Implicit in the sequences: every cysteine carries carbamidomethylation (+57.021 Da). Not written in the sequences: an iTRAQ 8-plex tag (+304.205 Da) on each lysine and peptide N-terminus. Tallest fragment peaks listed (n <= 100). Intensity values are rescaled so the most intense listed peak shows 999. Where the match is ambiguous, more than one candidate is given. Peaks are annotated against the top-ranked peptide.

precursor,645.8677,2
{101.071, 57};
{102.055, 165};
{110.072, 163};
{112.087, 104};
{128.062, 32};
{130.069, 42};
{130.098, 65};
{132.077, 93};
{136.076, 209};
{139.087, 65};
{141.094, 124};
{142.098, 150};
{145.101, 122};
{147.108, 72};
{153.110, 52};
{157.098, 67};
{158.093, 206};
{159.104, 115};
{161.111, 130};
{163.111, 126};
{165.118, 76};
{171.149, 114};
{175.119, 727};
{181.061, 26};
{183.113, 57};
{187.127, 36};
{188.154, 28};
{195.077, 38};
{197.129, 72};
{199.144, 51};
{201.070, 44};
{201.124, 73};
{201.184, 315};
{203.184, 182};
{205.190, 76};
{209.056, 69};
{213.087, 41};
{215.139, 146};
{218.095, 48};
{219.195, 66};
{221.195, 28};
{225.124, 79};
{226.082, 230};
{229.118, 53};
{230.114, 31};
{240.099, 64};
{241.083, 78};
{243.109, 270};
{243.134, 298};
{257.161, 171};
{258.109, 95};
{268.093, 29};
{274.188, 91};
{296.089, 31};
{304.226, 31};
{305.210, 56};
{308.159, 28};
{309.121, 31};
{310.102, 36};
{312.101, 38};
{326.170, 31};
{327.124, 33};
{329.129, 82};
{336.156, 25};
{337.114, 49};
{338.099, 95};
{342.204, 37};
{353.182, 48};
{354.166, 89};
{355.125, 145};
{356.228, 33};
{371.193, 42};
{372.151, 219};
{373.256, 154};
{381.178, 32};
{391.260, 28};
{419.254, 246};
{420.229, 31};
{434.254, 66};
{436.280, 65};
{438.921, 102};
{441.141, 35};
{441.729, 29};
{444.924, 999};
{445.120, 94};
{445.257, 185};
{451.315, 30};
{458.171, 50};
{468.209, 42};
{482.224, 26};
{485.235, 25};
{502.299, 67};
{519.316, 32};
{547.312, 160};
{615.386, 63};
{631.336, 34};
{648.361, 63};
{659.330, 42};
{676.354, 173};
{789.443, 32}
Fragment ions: Q immonium (101.071), E immonium (102.055), R-NH3 immonium (112.087), y1-NH3 (158.093), y1 (175.119), y2-NH3 (257.161), y2 (274.188), tag ion (305.210), LEV internal (342.204), QEL-H2O internal (353.182), y3-NH3 (356.228), QEL internal (371.193), y3 (373.256), a1 (391.260), b1 (419.254), y4 (502.299), a2 (519.316), b2 (547.312), y5 (615.386), a3 (648.361), b3-NH3 (659.330), b3 (676.354), b4 (789.443)
Candidate peptides:
1. NQELEVVR | 99%
Modified residues: only the fixed ones | Theoretical neutral mass: 1289.7246 Da | Backbone bonds with an ion: 7 of 7 | Neutral mass: 1289.721 Da

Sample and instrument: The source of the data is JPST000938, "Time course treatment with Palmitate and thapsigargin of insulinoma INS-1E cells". Source species: Rattus rattus. Experimental condition: material: INS-1E insulinoma cells; strain: INS-1E. The peptides result from digestion with trypsin. The mass spectrometer used was LTQ Orbitrap Velos, with HCD as the fragmentation method.